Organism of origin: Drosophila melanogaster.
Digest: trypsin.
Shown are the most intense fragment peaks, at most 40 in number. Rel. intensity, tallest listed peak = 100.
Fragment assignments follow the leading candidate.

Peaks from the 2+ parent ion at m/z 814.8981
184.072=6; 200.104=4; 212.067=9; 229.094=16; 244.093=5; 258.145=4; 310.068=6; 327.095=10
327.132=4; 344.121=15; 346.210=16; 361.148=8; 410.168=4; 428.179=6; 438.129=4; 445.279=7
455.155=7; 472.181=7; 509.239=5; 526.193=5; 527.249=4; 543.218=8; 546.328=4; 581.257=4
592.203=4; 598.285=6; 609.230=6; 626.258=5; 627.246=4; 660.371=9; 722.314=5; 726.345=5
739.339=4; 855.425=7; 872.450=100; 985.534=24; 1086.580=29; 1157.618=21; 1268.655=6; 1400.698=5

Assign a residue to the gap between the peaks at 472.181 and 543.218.
The gap comes to 71.037. The residue that fits is alanine (A), residue mass 71.037.

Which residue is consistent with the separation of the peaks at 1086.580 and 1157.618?
Between the peaks lies a gap of 71.038, matching alanine (A), for which the residue mass is 71.037.

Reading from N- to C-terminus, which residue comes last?
K, that is, lysine.

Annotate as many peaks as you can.
346.210 is y3 +AQK | 445.279 is y4 +V | 546.328 is y5 +T | 660.371 is y6 +N | 872.450 is y8 +PD | 985.534 is y9 +L | 1086.580 is y10 +T | 1157.618 is y11 +A | 1400.698 is y13 +DQ | 229.094 is b2 +NN | 344.121 is b3 +D | 472.181 is b4 +Q | 543.218 is b5 +A | 258.145 is y2-NH3 | 855.425 is y8-NH3 | 1268.655 is y12-NH3 | 212.067 is b2-NH3 | 327.095 is b3-NH3 | 455.155 is b4-NH3 | 526.193 is b5-NH3 | 626.258 is b6-H2O | 739.339 is b7-H2O | 200.104 is internal-QA | 244.093 is internal-DQ | 327.132 is internal-PDN | 428.179 is internal-PDNT | 527.249 is internal-PDNTV | 598.285 is internal-PDNTVA

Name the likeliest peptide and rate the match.
NNDQATLPDNTVAQK
Assignment confidence: very strong
Competing matches: none